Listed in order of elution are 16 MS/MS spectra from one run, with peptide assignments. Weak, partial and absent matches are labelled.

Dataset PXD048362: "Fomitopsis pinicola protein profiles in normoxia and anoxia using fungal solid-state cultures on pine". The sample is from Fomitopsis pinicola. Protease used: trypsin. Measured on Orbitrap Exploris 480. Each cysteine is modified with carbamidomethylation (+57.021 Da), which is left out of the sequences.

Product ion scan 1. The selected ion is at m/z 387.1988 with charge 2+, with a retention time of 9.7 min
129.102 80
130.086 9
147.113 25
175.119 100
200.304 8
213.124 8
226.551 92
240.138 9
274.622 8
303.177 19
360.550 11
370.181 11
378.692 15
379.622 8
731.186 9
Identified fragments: -
Suggested sequence: none found

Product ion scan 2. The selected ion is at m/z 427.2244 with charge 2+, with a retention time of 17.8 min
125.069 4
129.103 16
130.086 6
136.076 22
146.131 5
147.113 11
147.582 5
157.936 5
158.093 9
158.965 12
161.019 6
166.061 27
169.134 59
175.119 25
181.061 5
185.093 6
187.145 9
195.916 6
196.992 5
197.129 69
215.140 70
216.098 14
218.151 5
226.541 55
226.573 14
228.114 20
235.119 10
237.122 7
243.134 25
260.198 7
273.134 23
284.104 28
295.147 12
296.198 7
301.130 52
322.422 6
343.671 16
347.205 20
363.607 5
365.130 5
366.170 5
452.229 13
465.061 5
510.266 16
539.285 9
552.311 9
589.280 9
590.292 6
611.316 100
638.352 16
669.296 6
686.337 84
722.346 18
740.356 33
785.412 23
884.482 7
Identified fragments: y1+ +R (175.12), y3+ +TA (347.21), y4+ +Y (510.27), y5+ +T (611.32), y6+ +E (740.36), b2+ +LE (243.13), y1-NH3+ (158.09), y6-H2O+ (722.35), a2+ (215.14), int(TYT) (366.17), immonium Y (136.08)
Suggested sequence: LETYTAR
Probability correct: 0.90
Also possible: none in contention

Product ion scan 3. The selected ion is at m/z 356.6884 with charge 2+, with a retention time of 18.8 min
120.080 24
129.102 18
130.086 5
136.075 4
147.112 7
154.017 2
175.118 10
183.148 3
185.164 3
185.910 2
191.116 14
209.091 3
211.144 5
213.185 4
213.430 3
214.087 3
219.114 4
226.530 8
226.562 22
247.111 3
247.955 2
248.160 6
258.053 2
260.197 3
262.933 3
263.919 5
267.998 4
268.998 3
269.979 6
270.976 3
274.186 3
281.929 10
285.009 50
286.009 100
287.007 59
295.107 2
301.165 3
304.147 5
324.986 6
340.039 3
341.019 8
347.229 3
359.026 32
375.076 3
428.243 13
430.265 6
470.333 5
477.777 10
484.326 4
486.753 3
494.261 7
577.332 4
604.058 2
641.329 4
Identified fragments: -
Suggested sequence: unknown

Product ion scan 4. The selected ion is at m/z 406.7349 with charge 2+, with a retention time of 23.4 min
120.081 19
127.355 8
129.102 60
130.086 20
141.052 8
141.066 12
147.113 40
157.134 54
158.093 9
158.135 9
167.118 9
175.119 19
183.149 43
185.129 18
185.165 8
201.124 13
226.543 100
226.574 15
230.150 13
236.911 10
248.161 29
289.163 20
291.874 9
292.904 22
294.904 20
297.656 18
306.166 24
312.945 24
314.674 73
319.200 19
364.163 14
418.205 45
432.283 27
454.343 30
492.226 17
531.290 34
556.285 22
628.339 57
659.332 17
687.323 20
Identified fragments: y1+ +R (175.12), y2+ +N (289.16), y3+ +E (418.21), y4+ +I (531.29), y5+ +P (628.34), y5++ (314.67), b2+ +AL (185.13), y1-NH3+ (158.09), b2-H2O+ (167.12), a2+ (157.13), a2+ M+1 (158.14)
Suggested sequence: ALPIENR
Probability correct: 0.85
Also possible: none in contention
Probably co-isolated: GVRDQMVIATK [z=3] - y1+ (147.11), y2+ (248.16), y3+ (319.20), y4+ (432.28), b5+ (556.29), b6+ (687.32)

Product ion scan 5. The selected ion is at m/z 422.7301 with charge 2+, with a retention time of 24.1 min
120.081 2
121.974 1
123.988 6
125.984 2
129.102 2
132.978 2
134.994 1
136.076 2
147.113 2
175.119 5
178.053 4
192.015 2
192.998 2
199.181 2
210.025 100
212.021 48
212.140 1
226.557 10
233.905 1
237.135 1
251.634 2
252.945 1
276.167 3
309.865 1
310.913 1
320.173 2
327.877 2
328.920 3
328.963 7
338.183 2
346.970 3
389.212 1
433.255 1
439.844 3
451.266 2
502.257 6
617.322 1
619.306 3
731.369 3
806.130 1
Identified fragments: y1+ +R (175.12), y3+ +VD (389.21), y5+ +DL (617.32), y6+ +N (731.37)
Suggested sequence: INDLVDR
Probability correct: 0.65
Also possible: none in contention

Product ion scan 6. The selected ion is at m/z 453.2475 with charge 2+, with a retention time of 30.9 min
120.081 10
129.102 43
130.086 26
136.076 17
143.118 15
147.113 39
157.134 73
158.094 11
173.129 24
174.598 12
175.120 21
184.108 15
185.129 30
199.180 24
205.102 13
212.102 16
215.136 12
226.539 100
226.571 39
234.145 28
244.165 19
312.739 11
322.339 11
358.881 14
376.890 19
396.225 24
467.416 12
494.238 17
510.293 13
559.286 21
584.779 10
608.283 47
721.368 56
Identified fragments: y1+ +R (175.12), y4+ +TMS (494.24), y5+ +N (608.28), y6+ +L (721.37), b2+ +AL (185.13), y1-NH3+ (158.09), a2+ (157.13)
Suggested sequence: ALLNTMSR
Probability correct: 0.80
Also possible: none in contention

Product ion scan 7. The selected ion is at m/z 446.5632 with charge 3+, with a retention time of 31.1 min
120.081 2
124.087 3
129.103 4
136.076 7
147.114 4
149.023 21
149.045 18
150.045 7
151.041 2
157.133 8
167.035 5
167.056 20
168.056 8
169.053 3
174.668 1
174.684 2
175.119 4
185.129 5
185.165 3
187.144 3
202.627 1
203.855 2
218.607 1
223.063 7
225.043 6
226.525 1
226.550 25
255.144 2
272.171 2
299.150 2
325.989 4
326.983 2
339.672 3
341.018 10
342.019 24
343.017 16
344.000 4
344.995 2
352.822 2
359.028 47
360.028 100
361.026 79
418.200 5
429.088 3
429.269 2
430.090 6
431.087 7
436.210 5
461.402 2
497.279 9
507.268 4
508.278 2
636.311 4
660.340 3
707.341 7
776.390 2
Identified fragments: -
Suggested sequence: not identified

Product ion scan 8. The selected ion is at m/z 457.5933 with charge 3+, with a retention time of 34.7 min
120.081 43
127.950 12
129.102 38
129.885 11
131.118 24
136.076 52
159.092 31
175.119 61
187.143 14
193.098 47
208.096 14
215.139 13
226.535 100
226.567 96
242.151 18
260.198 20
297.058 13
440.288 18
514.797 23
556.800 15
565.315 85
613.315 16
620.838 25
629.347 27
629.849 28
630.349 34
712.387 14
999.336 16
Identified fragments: y1+ +R (175.12), y5+ (630.35), y8++ +LWV (514.80), y9++ +T (565.32), y10++ +Q (629.35), b2+ +IQ (242.15), y5-NH3+ (613.32), y6-NH3+ (712.39), y9-NH3++ (556.80), y10-NH3++ (620.84), immonium W (159.09), y10++ M+1 (629.85)
Suggested sequence: IQTLWVANNRR
Probability correct: 0.95
Also possible: none in contention

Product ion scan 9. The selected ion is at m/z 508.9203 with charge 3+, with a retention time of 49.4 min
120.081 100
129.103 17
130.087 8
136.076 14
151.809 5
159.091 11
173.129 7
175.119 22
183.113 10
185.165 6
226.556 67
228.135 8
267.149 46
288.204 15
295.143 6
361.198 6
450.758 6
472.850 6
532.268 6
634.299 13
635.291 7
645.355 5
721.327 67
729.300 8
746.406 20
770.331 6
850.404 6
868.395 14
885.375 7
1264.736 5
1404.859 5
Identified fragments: -
Suggested sequence: not identified

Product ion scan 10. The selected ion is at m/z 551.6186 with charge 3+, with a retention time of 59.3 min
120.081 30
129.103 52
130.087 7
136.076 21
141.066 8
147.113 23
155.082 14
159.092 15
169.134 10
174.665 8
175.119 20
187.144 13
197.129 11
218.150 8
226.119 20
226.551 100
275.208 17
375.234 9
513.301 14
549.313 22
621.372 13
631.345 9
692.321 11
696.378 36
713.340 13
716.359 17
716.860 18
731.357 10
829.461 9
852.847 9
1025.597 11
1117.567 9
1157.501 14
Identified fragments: -
Suggested sequence: unidentified

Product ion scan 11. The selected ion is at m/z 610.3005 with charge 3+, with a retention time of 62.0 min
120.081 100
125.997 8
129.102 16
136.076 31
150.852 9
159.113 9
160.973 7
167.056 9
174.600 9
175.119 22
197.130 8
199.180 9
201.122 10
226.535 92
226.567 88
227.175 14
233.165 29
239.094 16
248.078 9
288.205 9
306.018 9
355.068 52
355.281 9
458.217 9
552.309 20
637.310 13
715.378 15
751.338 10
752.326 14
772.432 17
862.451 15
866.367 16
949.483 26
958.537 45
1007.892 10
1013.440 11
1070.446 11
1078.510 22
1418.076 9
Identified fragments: y1+ +R (175.12), b2+ +SI (201.12), b5+ +GAE (458.22), b7+ +RT (715.38), b8+ +F (862.45), b10-H2O+ (1078.51), immonium F (120.08)
Suggested sequence: SIGAERTFM(ox)SISDKDR
Probability correct: 0.65
Also possible: none in contention

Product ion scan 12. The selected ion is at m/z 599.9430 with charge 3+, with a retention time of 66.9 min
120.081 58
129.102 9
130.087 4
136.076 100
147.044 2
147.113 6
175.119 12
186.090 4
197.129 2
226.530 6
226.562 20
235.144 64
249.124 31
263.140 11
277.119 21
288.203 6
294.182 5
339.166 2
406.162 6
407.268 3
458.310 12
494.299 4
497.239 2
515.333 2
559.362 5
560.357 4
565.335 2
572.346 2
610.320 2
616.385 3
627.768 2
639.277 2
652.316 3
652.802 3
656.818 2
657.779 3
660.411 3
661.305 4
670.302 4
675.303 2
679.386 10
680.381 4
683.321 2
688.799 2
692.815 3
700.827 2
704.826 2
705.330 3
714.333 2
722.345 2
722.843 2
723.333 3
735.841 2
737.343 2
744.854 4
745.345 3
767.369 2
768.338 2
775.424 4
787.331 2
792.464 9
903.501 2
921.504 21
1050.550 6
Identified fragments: -
Suggested sequence: no peptide assigned
Seems to contain ions of: FEEINASLFK [z=2] - y1+ (147.11), b2+ (277.12), y2+ (294.18), b3+ (406.16), y3+ (407.27), y4+ (494.30), y5+ (565.34), y7+ (792.46), y8+ (921.50), y9+ (1050.55)

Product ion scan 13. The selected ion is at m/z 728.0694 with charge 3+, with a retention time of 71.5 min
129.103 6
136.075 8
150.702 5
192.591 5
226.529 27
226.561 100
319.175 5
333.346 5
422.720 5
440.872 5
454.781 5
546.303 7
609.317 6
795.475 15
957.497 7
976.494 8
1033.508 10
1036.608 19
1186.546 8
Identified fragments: -
Suggested sequence: not identified

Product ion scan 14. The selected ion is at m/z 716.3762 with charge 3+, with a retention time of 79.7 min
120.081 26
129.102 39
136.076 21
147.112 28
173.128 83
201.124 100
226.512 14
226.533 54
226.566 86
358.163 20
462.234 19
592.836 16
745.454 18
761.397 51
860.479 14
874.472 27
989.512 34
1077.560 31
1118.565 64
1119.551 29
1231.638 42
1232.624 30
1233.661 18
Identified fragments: -
Suggested sequence: none found
Seems to contain ions of: TVIEDIWISEAR [z=2] - b2+ (201.12), y4+ (462.23), y6+ (761.40), y7+ (874.47), y8+ (989.51), y10+ (1231.64)

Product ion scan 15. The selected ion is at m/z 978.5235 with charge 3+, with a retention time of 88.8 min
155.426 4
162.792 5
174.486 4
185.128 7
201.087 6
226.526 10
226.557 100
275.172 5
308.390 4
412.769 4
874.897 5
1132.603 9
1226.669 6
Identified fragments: y2+ +QK (275.17), y20++ (1132.60), b2+ +LA (185.13)
Suggested sequence: LAIDAWGADDTHVRPVYQPLIDLVQK
Probability correct: 0.60
Also possible: none in contention

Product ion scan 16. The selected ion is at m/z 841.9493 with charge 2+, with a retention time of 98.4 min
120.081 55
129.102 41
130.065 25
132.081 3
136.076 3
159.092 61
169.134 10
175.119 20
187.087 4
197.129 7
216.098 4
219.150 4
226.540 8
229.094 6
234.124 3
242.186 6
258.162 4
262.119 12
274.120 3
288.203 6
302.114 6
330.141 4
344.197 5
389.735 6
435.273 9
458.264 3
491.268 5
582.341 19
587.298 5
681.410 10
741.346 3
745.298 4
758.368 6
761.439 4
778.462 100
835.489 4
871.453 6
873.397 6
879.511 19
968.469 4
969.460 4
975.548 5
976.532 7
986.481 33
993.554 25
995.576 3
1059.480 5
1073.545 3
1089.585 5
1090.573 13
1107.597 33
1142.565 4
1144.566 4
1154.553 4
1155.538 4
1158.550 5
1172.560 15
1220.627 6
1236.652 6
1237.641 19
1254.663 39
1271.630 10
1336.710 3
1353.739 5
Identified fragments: -
Suggested sequence: no confident match
Seems to contain ions of: IKTDEGNLDWVFNNTPVFFIR [z=3] - y1+ (175.12), b2+ (242.19), y2+ (288.20), y3+ (435.27), b4+ (458.26), y4+ (582.34), y5+ (681.41), b7+ (758.37), y6+ (778.46), b8+ (871.45), y7+ (879.51), b9+ (986.48), y8+ (993.55), y9+ (1107.60), b10+ (1172.56), y10+ (1254.66), b11+ (1271.63), y11+ (1353.74)